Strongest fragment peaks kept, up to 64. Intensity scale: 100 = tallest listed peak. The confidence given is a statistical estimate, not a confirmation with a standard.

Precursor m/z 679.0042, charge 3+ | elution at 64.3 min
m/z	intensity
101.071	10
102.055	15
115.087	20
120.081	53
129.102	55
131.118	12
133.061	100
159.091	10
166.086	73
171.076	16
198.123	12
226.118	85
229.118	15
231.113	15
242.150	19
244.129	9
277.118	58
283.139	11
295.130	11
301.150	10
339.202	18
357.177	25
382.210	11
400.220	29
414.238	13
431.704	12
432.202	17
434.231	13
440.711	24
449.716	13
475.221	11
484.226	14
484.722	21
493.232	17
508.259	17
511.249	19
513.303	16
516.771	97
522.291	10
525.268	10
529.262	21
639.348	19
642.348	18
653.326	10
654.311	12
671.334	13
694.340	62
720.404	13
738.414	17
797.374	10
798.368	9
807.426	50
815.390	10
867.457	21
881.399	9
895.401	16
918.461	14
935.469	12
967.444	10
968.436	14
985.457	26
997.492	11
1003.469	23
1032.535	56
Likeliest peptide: QAKDVEGSTSPQIGDKVEF
Reliability: 99%
Mods: none; Calculated monoisotopic mass: 2033.9906 Da; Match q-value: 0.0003; Observed mass: 2033.991 Da
Marked peaks: 101.071 = a1, 102.055 = imm E, 120.081 = imm F, 166.086 = y1, 198.123 = internal PQ-CO, 226.118 = internal PQ, 229.118 = internal VE, 242.150 = internal QI, 244.129 = internal KD, 277.118 = y2-H2O, 295.130 = y2, 301.150 = internal GDK, 339.202 = internal PQI, 400.220 = internal GDKV, 449.716 = b9-H2O++, 493.232 = b10-H2O++, 508.259 = y9-NH3++, 511.249 = internal PQIGD, 516.771 = y9++, 522.291 = y4, 525.268 = b5-NH3, 639.348 = internal PQIGDK, 653.326 = b6-H2O, 654.311 = b6-NH3, 671.334 = b6, 694.340 = y6, 797.374 = b8-H2O, 798.368 = b8-NH3, 807.426 = y7, 815.390 = b8, 918.461 = y17++, 985.457 = b10-H2O, 1003.469 = b10, 1032.535 = y9

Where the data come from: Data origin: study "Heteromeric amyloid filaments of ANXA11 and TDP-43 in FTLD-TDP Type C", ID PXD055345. In terms of species, the sample is from Homo sapiens. Conditions of this sample: material: prefrontal cortex, sarkosyl-insoluble filament extract; clinical group: FTLD-TDP type C; extract: sarkosyl-insoluble, chymotrypsin digest; fraction: 1. The protease used was chymotrypsin. The measurements used Q Exactive Plus as the mass spectrometer and HCD for fragmentation.